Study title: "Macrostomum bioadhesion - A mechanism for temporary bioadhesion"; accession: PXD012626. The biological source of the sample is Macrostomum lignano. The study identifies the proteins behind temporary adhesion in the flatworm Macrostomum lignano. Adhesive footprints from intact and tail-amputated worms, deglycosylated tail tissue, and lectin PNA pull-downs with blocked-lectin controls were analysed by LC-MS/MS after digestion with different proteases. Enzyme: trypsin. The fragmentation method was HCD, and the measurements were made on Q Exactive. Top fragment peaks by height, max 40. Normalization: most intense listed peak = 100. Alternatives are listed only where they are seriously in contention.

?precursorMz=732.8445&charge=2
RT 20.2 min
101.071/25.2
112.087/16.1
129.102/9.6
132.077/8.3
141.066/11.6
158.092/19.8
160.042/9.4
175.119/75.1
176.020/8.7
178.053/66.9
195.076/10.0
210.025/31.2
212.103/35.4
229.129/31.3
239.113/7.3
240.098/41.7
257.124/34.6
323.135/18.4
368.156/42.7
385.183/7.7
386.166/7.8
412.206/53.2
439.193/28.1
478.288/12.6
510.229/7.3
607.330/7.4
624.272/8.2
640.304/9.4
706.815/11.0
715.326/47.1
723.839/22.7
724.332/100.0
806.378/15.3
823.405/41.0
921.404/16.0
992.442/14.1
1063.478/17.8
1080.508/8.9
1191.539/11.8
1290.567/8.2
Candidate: [+57.0215]-QAQAADSEEFRR - 0.60
Neutral mass: 1463.674 Da
What each peak is: {"y1": 175.12, "y3": 478.29, "y4": 607.33, "y6": 823.41, "y6^2+": 412.21, "y9": 1080.51, "y11^2+": 640.30, "b2": 257.12, "b3": 385.18, "b11": 1290.57, "y6-NH3": 806.38, "y7-NH3": 921.40, "y8-NH3": 992.44, "y9-NH3": 1063.48, "y10-NH3": 1191.54, "b2-H2O": 239.11, "b2-NH3": 240.10, "b3-NH3": 368.16, "b4-NH3": 439.19, "b5-NH3": 510.23, "b6-H2O": 624.27, "a1": 158.09, "a2": 229.13, "prec-H2O^2+": 723.84, "prec-NH3^2+": 724.33, "internal-QAAD": 386.17, "immonium Q": 101.07, "immonium R-NH3": 112.09}